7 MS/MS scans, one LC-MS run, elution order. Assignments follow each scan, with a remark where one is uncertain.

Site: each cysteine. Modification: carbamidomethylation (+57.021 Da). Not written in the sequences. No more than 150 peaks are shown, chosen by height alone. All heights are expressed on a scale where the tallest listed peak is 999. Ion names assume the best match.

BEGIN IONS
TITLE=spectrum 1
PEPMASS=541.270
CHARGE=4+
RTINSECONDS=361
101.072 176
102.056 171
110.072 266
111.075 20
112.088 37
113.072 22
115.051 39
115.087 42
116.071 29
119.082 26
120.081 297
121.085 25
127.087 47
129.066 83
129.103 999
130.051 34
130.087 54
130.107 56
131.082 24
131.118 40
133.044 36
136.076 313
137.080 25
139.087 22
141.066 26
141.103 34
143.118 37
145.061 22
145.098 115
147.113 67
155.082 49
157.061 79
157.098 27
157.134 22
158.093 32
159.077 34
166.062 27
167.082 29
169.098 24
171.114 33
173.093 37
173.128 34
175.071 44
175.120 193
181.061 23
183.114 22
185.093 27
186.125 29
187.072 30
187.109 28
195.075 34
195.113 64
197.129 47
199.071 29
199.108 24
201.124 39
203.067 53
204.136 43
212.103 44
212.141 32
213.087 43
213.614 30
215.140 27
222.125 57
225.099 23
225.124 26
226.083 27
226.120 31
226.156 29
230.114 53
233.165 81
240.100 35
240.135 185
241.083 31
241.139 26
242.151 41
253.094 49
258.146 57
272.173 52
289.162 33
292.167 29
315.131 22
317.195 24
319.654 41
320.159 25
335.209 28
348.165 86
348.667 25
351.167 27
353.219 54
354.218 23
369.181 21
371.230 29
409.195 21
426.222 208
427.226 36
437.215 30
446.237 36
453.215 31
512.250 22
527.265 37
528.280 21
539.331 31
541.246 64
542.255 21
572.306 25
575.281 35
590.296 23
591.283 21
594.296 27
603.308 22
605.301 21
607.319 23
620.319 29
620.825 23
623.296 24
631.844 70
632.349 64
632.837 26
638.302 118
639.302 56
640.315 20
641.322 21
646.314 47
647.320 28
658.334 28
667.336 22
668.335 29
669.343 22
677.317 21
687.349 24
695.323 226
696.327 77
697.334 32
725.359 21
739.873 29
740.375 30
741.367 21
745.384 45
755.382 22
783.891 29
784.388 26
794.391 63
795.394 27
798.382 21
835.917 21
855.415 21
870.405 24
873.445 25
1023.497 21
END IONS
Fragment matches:
y1	175.12
y2	289.16
y3	426.22
y3++	213.61
y5	638.30
y5++	319.65
y6	695.32
y6++	348.17
y7	794.39
y9	1023.50
y9++	512.25
b2	258.15
b3	371.23
y1-NH3	158.09
y3-NH3	409.20
y6-H2O	677.32
y8-NH3++	453.22
b2-H2O	240.14
b3-H2O	353.22
b6-H2O	667.34
a1	102.06
internal QGE	315.13
immonium Q	101.07
immonium H	110.07
immonium R-NH3	112.09
immonium Y	136.08
immonium H isotope	111.08
immonium Y isotope	137.08
b2-H2O isotope	241.14
y5++ isotope	320.16
y6++ isotope	348.67
y3 isotope	427.23
y5 isotope	639.30
y6 isotope	696.33
y6 2nd isotope	697.33
y7 isotope	795.39
Best candidate: EKIQGEYKYTQVGPDHNR [probable]

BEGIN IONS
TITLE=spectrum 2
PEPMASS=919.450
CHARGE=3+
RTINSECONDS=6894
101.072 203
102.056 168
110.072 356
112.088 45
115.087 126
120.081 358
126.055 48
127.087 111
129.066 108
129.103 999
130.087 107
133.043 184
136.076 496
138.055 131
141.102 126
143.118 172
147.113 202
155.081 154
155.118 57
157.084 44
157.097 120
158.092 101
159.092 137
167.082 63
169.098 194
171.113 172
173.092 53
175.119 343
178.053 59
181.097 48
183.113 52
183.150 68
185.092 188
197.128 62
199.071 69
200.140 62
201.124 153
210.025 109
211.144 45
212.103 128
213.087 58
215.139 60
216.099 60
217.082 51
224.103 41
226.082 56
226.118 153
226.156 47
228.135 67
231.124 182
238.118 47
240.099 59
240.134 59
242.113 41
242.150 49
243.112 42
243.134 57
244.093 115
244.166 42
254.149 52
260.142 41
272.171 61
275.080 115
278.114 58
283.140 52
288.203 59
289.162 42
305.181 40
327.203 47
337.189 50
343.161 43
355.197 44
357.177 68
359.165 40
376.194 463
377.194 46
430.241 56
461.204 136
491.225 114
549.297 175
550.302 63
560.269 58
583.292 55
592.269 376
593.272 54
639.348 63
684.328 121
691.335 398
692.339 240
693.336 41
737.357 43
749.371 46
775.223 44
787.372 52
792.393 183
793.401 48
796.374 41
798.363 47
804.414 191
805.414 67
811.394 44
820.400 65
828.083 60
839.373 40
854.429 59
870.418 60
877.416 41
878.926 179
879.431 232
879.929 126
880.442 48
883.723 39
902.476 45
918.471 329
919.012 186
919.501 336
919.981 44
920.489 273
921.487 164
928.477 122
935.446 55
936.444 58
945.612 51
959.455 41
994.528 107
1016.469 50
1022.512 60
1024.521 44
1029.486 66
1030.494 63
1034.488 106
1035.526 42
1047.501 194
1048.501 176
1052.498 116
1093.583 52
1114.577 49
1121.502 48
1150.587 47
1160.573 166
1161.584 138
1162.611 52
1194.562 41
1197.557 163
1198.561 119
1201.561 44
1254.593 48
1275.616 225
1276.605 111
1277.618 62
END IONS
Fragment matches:
y1	175.12
y2	289.16
y3	376.19
y4	491.23
y5	592.27
y6	691.34
y7	804.41
y9	1047.50
y10	1160.57
y11	1275.62
b2	171.11
b4	430.24
b11	1093.58
y1-NH3	158.09
y3-NH3	359.17
y9-H2O	1029.49
y17-NH3++	959.46
b5-H2O	549.30
a2	143.12
internal NLV	327.20
internal PSAV	355.20
internal LEN	357.18
immonium E	102.06
immonium H	110.07
immonium R-NH3	112.09
immonium C(cam)	133.04
y3 isotope	377.19
b5-H2O isotope	550.30
y5 isotope	593.27
y6 isotope	692.34
y6 2nd isotope	693.34
y7 isotope	805.41
y9-H2O isotope	1030.49
y9 isotope	1048.50
y10 isotope	1161.58
Best candidate: VAMKHPSAVTACN(deam)LDLENLVTDSNR [favoured] or VAMKHPSAVTACNLDLENLVTDSNR isolated at M+1 [outside chance]
A deamidated peptide is hard to tell from a heavier isotope of the unmodified one.

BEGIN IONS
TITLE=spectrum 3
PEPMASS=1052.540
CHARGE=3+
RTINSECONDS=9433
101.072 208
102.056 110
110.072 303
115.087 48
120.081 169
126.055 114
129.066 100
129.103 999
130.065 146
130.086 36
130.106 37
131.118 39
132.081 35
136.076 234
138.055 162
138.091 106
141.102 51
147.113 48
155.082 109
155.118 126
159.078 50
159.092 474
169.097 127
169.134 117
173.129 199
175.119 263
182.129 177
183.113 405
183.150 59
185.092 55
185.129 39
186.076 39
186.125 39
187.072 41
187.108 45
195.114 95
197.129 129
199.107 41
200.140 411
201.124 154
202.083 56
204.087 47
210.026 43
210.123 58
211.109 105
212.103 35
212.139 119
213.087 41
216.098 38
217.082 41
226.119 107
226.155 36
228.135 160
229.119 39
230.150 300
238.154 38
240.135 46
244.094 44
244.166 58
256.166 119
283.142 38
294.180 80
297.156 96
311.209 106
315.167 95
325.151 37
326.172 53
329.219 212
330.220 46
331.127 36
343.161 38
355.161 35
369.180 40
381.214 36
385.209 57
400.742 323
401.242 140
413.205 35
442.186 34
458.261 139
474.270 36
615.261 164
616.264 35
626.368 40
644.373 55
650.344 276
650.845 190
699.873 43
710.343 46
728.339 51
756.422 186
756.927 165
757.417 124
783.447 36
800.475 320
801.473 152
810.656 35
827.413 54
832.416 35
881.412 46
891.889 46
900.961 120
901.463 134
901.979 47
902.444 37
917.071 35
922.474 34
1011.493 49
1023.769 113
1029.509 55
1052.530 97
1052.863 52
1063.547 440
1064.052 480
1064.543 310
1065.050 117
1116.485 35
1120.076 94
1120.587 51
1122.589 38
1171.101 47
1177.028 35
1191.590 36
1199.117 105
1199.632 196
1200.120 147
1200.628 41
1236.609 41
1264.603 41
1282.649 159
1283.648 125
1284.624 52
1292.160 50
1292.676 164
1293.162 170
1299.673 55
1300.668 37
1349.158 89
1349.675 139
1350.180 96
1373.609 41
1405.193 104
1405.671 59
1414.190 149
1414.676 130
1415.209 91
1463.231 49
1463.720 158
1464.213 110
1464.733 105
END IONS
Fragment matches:
y1	175.12
y4	474.27
y7	800.48
y7++	400.74
y11	1299.67
y11++	650.34
y12++	699.87
y13++	756.42
y16++	900.96
y19++	1063.55
y20++	1120.08
y22++	1199.12
y24++	1292.16
y25++	1349.16
y27++	1463.23
b2	230.15
b3	329.22
b4	458.26
b6++	315.17
b10	1029.51
y7-NH3	783.45
y11-NH3	1282.65
y26-NH3++	1405.19
b2-H2O	212.14
b3-H2O	311.21
b10-H2O	1011.49
internal GEG	244.09
internal VEN-H2O	325.15
internal PVE	326.17
internal VEN	343.16
internal PVES	413.21
internal PVESSD	615.26
immonium E	102.06
immonium W	159.09
b3 isotope	330.22
y7++ isotope	401.24
internal PVESSD isotope	616.26
y11++ isotope	650.85
y13++ isotope	756.93
y7 isotope	801.47
y16++ isotope	901.46
y19++ isotope	1064.05
y20++ isotope	1120.59
y11-NH3 isotope	1283.65
y11 isotope	1300.67
Best candidate: TKVENGEGTIPVESSDIVPTWDGIRLGER isolated at M+1 [probable]

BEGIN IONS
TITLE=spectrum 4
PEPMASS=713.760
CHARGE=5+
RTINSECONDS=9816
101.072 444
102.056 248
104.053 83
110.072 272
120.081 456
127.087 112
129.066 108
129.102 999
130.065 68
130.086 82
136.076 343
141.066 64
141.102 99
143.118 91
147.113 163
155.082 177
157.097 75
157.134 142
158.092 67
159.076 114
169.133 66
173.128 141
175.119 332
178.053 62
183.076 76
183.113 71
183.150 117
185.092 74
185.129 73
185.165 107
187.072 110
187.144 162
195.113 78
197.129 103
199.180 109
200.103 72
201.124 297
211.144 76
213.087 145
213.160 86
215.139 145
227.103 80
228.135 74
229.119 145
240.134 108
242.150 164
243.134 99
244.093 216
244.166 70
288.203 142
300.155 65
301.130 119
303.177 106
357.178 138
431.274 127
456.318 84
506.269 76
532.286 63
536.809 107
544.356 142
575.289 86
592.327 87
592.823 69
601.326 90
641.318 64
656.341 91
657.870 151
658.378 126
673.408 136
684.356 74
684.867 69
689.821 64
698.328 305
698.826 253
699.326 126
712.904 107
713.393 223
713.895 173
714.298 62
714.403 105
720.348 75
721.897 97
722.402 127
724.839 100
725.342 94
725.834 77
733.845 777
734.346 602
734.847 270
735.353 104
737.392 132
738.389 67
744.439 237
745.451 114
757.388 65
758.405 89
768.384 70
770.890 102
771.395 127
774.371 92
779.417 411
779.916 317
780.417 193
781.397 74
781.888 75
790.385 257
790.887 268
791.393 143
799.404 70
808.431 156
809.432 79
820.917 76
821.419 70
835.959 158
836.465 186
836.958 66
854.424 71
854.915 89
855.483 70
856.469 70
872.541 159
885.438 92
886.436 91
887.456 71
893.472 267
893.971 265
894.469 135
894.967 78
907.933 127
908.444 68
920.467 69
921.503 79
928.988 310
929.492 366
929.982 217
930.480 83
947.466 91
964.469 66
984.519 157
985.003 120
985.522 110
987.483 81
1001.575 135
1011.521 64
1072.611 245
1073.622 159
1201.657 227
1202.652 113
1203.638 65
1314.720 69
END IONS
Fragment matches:
y1	175.12
y2	303.18
y3	431.27
y4	544.36
y5	673.41
y6	744.44
y7	872.54
y8	1001.58
y9	1072.61
y9++	536.81
y10	1201.66
y10++	601.33
y11++	657.87
y12++	721.90
y13++	779.42
y14++	835.96
y15++	893.47
y16++	928.99
b2++	129.10
b9++	575.29
b11++	698.33
b12++	733.85
b13++	790.39
b14++	854.92
y1-NH3	158.09
y10-H2O++	592.33
y16-NH3++	920.47
y17-H2O++	984.52
y17-NH3++	985.00
b11-NH3++	689.82
b12-H2O++	724.84
internal AL-CO	157.13
internal DA-CO	159.08
internal AL	185.13
internal DA	187.07
internal DI-CO	201.12
internal LQ(deam)-CO	215.14
internal DI	229.12
internal QL	242.15
internal LQ(deam)	243.13
internal DQ	244.09
internal DAL	300.16
internal IDQ	357.18
immonium Q	101.07
immonium E	102.06
immonium M	104.05
immonium F	120.08
b11++ isotope	698.83
b11++ 2nd isotope	699.33
y12++ isotope	722.40
b12-H2O++ isotope	725.34
b12++ isotope	734.35
b12++ 2nd isotope	734.85
b12++ 3rd isotope	735.35
y13++ isotope	779.92
y13++ 2nd isotope	780.42
b13++ isotope	790.89
b13++ 2nd isotope	791.39
y14++ isotope	836.47
y15++ isotope	893.97
y15++ 2nd isotope	894.47
y15++ 3rd isotope	894.97
y16++ isotope	929.49
y9 isotope	1073.62
y10 isotope	1202.65
Best candidate: KKEKEFEETMDALQ(deam)ADIDQLEAEKAELKQR [favoured] or KKEKEFEETMDALQADIDQLEAEKAELKQR isolated at M+1 [outside chance]
A deamidated peptide is hard to tell from a heavier isotope of the unmodified one.

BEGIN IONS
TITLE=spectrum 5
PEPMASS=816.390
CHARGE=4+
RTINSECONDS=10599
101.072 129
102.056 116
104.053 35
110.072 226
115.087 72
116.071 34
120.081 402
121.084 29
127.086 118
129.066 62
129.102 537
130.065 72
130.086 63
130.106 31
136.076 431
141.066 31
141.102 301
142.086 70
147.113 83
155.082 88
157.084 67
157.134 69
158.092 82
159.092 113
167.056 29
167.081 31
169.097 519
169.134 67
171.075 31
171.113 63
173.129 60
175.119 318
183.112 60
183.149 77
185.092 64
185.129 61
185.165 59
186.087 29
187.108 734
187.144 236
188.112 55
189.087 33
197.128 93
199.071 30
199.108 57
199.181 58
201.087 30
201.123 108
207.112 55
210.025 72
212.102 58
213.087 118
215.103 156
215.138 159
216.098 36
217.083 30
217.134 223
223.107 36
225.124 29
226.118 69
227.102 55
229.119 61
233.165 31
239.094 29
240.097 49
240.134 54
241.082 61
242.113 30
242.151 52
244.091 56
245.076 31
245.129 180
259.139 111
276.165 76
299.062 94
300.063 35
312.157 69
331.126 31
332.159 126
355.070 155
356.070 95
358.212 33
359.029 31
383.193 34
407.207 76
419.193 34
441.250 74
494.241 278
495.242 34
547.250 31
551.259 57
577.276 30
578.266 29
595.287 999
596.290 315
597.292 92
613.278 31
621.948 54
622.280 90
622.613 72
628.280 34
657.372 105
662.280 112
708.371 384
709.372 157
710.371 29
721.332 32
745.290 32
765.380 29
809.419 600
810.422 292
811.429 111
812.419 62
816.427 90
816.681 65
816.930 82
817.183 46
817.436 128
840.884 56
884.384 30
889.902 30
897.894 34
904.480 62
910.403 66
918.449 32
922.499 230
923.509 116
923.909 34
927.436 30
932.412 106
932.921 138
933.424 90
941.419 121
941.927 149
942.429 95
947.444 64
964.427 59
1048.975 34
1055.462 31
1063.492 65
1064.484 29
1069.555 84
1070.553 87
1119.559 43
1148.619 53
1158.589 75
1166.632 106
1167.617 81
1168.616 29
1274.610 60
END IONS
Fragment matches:
y1	175.12
y2	276.17
y3	407.21
y4	494.24
y5	595.29
y6	708.37
y7	809.42
y8	922.50
y9	1069.56
y10	1166.63
b2	215.10
b3	312.16
b4	383.19
b14+++	551.26
b18++	1048.98
y1-NH3	158.09
y2-NH3	259.14
y5-H2O	577.28
y5-NH3	578.27
y8-H2O	904.48
y10-H2O	1148.62
y16-H2O++	947.44
a2	187.11
internal PA-CO	141.10
internal SP-H2O	167.08
internal PA	169.10
internal VP-CO	169.13
internal TS-H2O	171.08
internal SP	185.09
internal LT-CO	187.14
internal TS	189.09
internal VP	197.13
internal DT-H2O	199.07
internal LT	215.14
internal SQ	216.10
internal DT	217.08
internal PF-CO	217.13
internal QD	244.09
internal EN(deam)	245.08
internal PF	245.13
internal SQD	331.13
internal PAY	332.16
internal PFL	358.21
internal PAYS	419.19
internal PAYSQ	547.25
internal PAYSQD	662.28
immonium Q	101.07
immonium E	102.06
immonium M	104.05
immonium H	110.07
immonium F	120.08
immonium Y	136.08
immonium F isotope	121.08
a2 isotope	188.11
y4 isotope	495.24
y5 isotope	596.29
y5 2nd isotope	597.29
y6 isotope	709.37
y6 2nd isotope	710.37
y7 isotope	810.42
y7 2nd isotope	811.43
y8 isotope	923.51
y9 isotope	1070.55
Best candidate: DVPAYSQDTFKVHYEN(deam)NSPFLTITSMTR [uncertain] or DVPAYSQDTFKVHYENN(deam)SPFLTITSMTR [outside chance] or DVPAYSQ(deam)DTFKVHYENNSPFLTITSMTR [outside chance]
The doubt is over which residue is modified.

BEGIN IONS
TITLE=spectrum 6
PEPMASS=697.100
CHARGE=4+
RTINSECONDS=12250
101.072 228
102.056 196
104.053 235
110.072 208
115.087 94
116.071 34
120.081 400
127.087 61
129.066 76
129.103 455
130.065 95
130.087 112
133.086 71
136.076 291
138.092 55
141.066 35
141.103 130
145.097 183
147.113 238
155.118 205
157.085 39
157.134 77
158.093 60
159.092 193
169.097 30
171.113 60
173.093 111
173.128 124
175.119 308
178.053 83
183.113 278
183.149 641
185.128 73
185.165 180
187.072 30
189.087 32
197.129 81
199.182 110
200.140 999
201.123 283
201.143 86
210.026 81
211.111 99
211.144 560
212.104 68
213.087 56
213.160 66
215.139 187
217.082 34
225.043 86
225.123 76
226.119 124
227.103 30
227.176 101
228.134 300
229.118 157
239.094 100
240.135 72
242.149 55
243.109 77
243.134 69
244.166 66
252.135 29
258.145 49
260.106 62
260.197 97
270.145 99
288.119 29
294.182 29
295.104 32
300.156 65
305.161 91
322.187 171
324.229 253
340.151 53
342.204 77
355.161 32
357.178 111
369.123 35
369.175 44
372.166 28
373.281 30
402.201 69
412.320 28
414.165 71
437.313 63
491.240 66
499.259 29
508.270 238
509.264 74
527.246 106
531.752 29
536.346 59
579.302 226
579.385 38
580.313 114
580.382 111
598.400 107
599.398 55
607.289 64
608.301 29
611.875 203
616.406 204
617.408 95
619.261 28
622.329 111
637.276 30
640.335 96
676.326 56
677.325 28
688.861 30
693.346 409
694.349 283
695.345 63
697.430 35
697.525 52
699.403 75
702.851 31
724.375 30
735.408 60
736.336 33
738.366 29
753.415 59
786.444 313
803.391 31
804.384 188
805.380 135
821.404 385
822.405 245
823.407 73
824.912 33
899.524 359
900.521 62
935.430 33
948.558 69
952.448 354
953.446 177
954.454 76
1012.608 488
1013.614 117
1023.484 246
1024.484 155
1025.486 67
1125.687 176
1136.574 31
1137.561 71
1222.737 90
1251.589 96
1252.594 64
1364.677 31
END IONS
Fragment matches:
y1	175.12
y2	322.19
y3	508.27
y4	579.30
y5	693.35
y6	821.40
y7	952.45
y8	1023.48
y9	1136.57
y10	1251.59
y11	1364.68
b2	228.13
b3	357.18
y1-NH3	158.09
y2-NH3	305.16
y3-NH3	491.24
y5-NH3	676.33
y6-NH3	804.38
y7-NH3	935.43
b2-NH3	211.11
b3-NH3	340.15
b13-NH3++	702.85
a2	200.14
internal LEG	300.16
internal LLD	342.20
internal NAW	372.17
immonium Q	101.07
immonium E	102.06
immonium M	104.05
immonium H	110.07
immonium F	120.08
immonium W	159.09
a2 isotope	201.14
y5-NH3 isotope	677.33
y5 isotope	694.35
y6 isotope	822.41
y6 2nd isotope	823.41
y7 isotope	953.45
y7 2nd isotope	954.45
y8 isotope	1024.48
y8 2nd isotope	1025.49
y10 isotope	1252.59
Best candidate: NLEGAN(deam)QHVSKELLDLAMQNAWFR [uncertain] or NLEGANQ(deam)HVSKELLDLAMQNAWFR [outside chance] or N(deam)LEGANQHVSKELLDLAMQNAWFR [outside chance] or NLEGANQHVSKELLDLAMQNAWFR isolated at M+1 [outside chance]

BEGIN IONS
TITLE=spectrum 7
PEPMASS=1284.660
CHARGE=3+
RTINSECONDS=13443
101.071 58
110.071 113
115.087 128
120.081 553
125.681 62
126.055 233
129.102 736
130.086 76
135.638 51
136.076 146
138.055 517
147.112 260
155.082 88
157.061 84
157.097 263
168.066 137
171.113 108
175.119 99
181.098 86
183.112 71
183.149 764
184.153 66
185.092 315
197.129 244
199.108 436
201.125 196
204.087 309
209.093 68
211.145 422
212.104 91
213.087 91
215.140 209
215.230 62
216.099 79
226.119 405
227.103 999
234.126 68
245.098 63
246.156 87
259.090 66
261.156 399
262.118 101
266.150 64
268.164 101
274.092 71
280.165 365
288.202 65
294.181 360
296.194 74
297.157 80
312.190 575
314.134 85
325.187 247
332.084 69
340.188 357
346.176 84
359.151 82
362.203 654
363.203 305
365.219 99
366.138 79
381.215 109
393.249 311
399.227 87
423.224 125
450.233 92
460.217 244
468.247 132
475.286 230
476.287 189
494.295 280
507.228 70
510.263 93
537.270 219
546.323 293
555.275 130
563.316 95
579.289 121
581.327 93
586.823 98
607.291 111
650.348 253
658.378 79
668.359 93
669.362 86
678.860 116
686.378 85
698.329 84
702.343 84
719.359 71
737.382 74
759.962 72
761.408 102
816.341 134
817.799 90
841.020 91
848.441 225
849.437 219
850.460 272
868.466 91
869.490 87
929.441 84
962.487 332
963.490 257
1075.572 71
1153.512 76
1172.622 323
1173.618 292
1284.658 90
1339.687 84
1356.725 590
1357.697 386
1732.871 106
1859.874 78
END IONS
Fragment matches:
y1	147.11
y2	261.16
y3	362.20
y4	475.29
y5	546.32
y7	761.41
y7++	381.22
y8	848.44
y9	962.49
y10	1075.57
y11	1172.62
y11++	586.82
y13	1356.73
y13++	678.86
y17	1732.87
b2	201.13
y1-H2O	129.10
y1-NH3	130.09
y13-NH3	1339.69
b2-H2O	183.11
b3-H2O	296.19
b4-H2O	393.25
b9-H2O	868.47
internal PIT-H2O	294.18
internal PIT	312.19
internal SPE	314.13
internal PIN	325.19
internal PEI	340.19
internal PTF	346.18
internal PTFN	460.22
internal PTFNF	607.29
immonium Q	101.07
immonium F	120.08
y3 isotope	363.20
y8 isotope	849.44
y9 isotope	963.49
y11 isotope	1173.62
Best candidate: ISLPITSSSLPTFNFSSPEITTSSPSPINSSQALTNK isolated at M+1 [probable]

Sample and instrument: The biological material was derived from Homo sapiens. The digestion used trypsin. Fragmentation was carried out by HCD.